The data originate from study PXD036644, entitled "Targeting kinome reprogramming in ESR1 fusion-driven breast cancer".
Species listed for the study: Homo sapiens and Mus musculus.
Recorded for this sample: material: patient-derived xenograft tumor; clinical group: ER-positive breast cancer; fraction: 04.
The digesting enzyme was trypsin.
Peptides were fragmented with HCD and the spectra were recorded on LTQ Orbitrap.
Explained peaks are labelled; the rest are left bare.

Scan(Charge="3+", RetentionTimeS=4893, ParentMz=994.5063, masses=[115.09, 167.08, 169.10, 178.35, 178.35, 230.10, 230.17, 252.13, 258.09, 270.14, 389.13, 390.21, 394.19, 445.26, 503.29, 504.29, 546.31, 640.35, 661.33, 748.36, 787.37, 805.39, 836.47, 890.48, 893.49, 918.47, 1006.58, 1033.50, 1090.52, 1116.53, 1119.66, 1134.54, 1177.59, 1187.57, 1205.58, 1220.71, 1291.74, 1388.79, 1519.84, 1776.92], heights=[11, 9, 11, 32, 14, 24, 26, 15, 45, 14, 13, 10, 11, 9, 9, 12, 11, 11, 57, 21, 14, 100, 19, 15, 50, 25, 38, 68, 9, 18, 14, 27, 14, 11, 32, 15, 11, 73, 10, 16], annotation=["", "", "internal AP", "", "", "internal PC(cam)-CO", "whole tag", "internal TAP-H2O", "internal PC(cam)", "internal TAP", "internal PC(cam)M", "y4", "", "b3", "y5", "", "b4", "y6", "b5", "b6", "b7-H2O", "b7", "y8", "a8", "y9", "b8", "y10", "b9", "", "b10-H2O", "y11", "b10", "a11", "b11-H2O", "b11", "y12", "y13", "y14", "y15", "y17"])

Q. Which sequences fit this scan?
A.
1. (tmt)-GASTDSGIDTAPC(cam)MPATILGPVHLAGSR, near certain

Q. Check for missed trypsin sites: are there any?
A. Count: 0.

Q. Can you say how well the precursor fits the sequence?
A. m/z calculated: 994.5056. Resulting error: +0.7 ppm.

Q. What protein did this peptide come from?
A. Signal-induced proliferation-associated 1-like protein 2 (SIPA1L2, Q9P2F8, Homo sapiens), residues 1260 to 1287.

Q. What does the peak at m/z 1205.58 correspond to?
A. Ion b11 is the peak at m/z 1205.58: the first 11 residues (GASTDSGIDTA), charge 1+.